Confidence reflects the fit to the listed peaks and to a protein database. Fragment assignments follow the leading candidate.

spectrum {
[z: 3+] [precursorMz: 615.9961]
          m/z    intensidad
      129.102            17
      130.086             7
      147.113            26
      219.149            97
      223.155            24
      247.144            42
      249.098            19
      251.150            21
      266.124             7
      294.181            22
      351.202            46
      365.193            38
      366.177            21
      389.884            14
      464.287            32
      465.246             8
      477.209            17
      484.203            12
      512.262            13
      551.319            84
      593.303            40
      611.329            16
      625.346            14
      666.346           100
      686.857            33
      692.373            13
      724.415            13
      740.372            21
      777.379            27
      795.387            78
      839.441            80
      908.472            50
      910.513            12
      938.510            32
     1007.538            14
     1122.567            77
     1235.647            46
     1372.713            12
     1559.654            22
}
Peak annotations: y1 +K at 147.113, y2 +F at 294.181, y3 +G at 351.202, y4 +L at 464.287, y5 +S at 551.319, y6 +N[+0.9840] at 666.346, y7 +E at 795.387, y8 +L at 908.472, y9 +V at 1007.538, y10 +D at 1122.567, y11 +I at 1235.647, y12 +H at 1372.713, y12(2+) at 686.857, b2 +VF at 247.144, b5 +VQH at 611.329, b6 +I at 724.415, b7 +D at 839.441, b8 +V at 938.510, y1-H2O at 129.102, y1-NH3 at 130.086, y7-H2O at 777.379, a2 at 219.149, a8 at 910.513, internal-HI-CO at 223.155, internal-HI at 251.150, internal-QH at 266.124, internal-VQH at 365.193, internal-HID at 366.177, internal-HIDV at 465.246, internal-FVQH at 512.262
Call: VFVQHIDVLEN[+0.9840]SLGFK
Chance of being right: 0.99
Chemical formula: C86H132N20O25; Calculated monoisotopic mass: 1844.9673 Da; Mass error: -0.4 ppm; Matched intensity: 87%; Backbone bonds with an ion: 13 of 15; Measured neutral mass: 1844.966 Da; Stretches of unproven order: V1-F2, V3-Q4

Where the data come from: Biological source: Rattus norvegicus. The sample: method: nanoLC-MS/MS, data-dependent acquisition, label-free. Digested with trypsin.